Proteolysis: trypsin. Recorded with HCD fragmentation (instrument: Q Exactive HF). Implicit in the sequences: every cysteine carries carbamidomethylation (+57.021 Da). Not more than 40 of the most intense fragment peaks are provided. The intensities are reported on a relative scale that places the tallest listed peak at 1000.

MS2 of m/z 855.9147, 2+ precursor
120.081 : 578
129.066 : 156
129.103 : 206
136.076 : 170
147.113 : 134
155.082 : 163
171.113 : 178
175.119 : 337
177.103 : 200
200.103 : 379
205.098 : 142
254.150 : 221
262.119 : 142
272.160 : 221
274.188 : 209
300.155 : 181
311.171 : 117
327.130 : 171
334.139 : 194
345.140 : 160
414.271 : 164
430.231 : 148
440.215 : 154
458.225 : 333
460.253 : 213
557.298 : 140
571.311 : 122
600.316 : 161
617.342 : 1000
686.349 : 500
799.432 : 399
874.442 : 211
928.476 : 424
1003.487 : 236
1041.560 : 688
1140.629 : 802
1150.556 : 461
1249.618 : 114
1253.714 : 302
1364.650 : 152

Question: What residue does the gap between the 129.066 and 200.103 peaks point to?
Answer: That is a gap of 71.037, so it matches alanine (A) (residue mass 71.037).

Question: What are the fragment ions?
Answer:
175.119,y1
617.342,y5
874.442,y7
1003.487,y8
1150.556,y9
1249.618,y10
1364.650,y11
129.066,b2
200.103,b3
600.316,y5-NH3
334.139,int(AFD)
120.081,F immonium

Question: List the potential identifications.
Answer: GAAFDVFEQEPPTFR
Chance of being right: 99%
Other possibilities: nothing close
Another precursor seems to contribute: LGESAIVIELPEGEVR/2 at m/z 855.97, with b2 171.113, y2 274.188, b3 300.155, b5 458.225, y4 460.253, b6 571.311, y6 686.349, y7 799.432, y8 928.476, y9 1041.560, y10 1140.629, y11 1253.714